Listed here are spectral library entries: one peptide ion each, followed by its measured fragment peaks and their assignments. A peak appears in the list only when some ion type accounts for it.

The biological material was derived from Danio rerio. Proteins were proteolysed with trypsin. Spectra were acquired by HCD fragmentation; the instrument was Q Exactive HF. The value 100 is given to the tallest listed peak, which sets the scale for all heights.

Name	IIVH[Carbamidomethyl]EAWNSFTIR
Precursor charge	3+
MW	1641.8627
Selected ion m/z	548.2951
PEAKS
(623.353) 100 "y5"
(159.092) 95 "Imm-W"
(199.181) 92 "a2"
(389.252) 86 "y3"
(720.403) 80 "b6"
(120.081) 67 "Imm-F"
(536.322) 64 "y4"
(737.398) 64 "y6"
(175.120) 49 "y1"
(700.344) 37 "y11-NH3++"
(906.474) 30 "b7"
(294.155) 29 "int(VH[Carbamidomethyl])"
(227.176) 28 "b2"
(649.368) 27 "b5"
(708.857) 24 "y11++"
(650.812) 23 "y10-NH3++"
(756.886) 23 "y12-NH3++"
(659.316) 21 "y10++"
(423.203) 19 "int(VH[Carbamidomethyl]E)"
(1123.571) 16 "y9"
(1106.532) 16 "y9-NH3"
(494.235) 16 "int(VH[Carbamidomethyl]EA)"
(765.397) 15 "y12++"
(110.072) 15 "Imm-H"
(719.381) 13 "y6-H2O"
(923.486) 13 "y7"
(994.516) 13 "y8"
(324.131) 13 "int(H[Carbamidomethyl]E)"
(288.204) 13 "y2"
(977.482) 12 "y8-NH3"
(520.325) 11 "b4"
(699.848) 10 "y11-H2O++"
(1020.522) 9 "b8"
(303.175) 9 "y5-H2O++"
//
Estimated confidence: 90%

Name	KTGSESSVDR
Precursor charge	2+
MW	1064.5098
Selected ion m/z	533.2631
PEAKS
(937.424) 100 "y9"
(836.377) 74 "y8"
(175.119) 47 "y1"
(524.754) 32 "prec-NH3++"
(524.258) 23 "prec-H2O++"
(563.280) 16 "y5"
(919.414) 14 "y9-H2O"
(692.317) 9 "y6"
(230.149) 8 "b2"
(779.354) 8 "y7"
(891.411) 7 "b9"
(158.093) 7 "y1-NH3"
(159.077) 5 "int(TG)"
(212.139) 4 "b2-H2O"
(273.118) 3 "y2-NH3"
(217.082) 3 "int(SE)"
(129.113) 3 "Imm-R"
(213.122) 2 "b2-NH3"
(246.107) 2 "int(TGS)"
(112.087) 2 "Imm-R-NH3"
(228.097) 2 "int(TGS-H2O)"
(199.071) 2 "int(SE-H2O)"
(674.316) 2 "y6-H2O"
//
Estimated confidence: 99%

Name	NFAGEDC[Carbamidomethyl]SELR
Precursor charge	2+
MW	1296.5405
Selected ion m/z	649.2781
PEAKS
(234.125) 100 "a2"
(1036.443) 85 "y9"
(965.403) 58 "y8"
(175.120) 55 "y1"
(120.081) 50 "Imm-F"
(262.119) 37 "b2"
(664.309) 22 "y5"
(333.153) 19 "b3"
(779.333) 18 "y6"
(288.203) 17 "y2"
(504.280) 16 "y4"
(133.043) 13 "Imm-C(cam)"
(158.093) 12 "y1-NH3"
//
Estimated confidence: 99%